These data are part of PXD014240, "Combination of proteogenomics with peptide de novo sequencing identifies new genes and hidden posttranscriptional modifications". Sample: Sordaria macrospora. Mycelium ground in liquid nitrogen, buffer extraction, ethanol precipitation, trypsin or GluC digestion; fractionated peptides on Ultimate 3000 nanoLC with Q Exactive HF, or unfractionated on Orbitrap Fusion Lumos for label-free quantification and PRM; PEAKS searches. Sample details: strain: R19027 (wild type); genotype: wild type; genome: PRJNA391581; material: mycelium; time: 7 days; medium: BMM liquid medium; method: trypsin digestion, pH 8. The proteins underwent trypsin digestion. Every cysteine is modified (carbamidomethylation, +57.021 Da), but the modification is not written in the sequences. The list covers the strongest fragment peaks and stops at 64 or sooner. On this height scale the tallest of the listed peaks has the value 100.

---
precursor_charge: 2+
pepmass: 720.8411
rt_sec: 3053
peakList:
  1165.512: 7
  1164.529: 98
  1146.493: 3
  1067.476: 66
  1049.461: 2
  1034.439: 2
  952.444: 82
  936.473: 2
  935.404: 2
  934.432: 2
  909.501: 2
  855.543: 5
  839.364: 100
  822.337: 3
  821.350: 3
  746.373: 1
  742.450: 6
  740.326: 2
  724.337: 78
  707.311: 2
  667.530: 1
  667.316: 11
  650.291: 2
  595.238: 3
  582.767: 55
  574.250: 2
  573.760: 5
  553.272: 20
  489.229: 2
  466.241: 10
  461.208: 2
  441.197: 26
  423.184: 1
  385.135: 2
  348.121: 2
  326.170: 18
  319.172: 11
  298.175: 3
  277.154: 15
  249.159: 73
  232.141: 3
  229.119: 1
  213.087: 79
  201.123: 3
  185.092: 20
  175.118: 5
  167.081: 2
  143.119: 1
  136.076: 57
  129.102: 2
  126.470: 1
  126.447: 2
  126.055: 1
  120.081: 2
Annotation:
- y(1) +R, 175.118
- y(2) +G, 232.141
- y(3) +S, 319.172
- y(4) +F, 466.241
- y(5) +S, 553.272
- y(6) +N, 667.316
- y(7) +G, 724.337
- y(8) +D, 839.364
- y(9) +I, 952.444
- y(10) +D, 1067.476
- y(11) +P, 1164.529
- y(11)(2+), 582.767
- b(2) +YL, 277.154
- b(4) +PD, 489.229
- y(6)-17, 650.291
- y(7)-17, 707.311
- y(8)-18, 821.350
- y(8)-17, 822.337
- y(9)-18, 934.432
- y(10)-18, 1049.461
- y(11)-18(2+), 573.760
- y(11)-17(2+), 574.250
- a(2), 249.159
- internal-PD-28, 185.092
- internal-DI-28, 201.123
- internal-PD, 213.087
- internal-DI, 229.119
- internal-LPD, 326.170
- internal-PDID, 441.197
- immonium F, 120.081
- immonium Y, 136.076
Peptide: YLPDIDGNSFSGR - almost certain, 99%
Elemental formula: C63H93N17O22
Calculated monoisotopic mass: 1439.6681 Da
Intensity explained: 94%
Backbone bonds with an ion: 11 of 12
Protein: Glycosyl transferase CAP10 domain-containing protein (SMACR_03554, A0A8S9A2T6)
Location: 563-575
Species: Sordaria macrospora